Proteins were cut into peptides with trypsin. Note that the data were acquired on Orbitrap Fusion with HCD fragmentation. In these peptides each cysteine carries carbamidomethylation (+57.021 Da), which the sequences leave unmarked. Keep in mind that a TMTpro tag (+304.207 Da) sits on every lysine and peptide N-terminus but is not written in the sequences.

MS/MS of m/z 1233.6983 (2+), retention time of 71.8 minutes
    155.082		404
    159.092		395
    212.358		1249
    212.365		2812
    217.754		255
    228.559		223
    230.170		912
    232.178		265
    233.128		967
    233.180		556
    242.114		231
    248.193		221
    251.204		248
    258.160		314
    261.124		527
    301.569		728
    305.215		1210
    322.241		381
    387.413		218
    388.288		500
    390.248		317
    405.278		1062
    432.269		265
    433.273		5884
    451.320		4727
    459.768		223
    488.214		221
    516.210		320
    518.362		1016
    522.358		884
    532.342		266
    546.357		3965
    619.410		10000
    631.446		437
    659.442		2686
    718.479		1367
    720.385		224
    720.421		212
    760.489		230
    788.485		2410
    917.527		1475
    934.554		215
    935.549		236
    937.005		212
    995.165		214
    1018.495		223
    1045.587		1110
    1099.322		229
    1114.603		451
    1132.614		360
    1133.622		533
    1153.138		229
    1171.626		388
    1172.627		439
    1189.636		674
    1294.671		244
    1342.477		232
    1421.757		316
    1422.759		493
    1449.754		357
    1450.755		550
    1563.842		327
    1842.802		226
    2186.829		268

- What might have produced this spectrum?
  QIIEEQSGPYIWVPAK - 0.99

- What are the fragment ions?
  internal-GP at 155.082; Imm-W at 159.092; internal-PY-CO at 233.128; internal-SGP at 242.114; internal-PY at 261.124; cleaved tag at 305.215; a1 at 405.278; b1 at 433.273; y1 at 451.320; a2 at 518.362; y2 at 522.358; b2 at 546.357; y3 at 619.410; a3 at 631.446; b3 at 659.442; y4 at 718.479; a4 at 760.489; b4 at 788.485; b5 at 917.527; b6 at 1045.587; b7-H2O at 1114.603; b7 at 1132.614; b8-H2O at 1171.626; b8-H2O isotope at 1172.627; b8 at 1189.636; a10 at 1421.757; a10 isotope at 1422.759; b10 at 1449.754; b10 isotope at 1450.755

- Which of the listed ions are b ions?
  b1, b2, b3, b4, b5, b6, b7, b8 and b10.

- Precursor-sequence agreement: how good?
  The deviation from the calculated m/z of 1233.6980 is +0.2 ppm.

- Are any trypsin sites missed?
  Missed sites: 0.

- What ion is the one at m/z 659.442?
  The identity of the m/z 659.442 peak is b3: the first 3 residues (QII), charge 1+.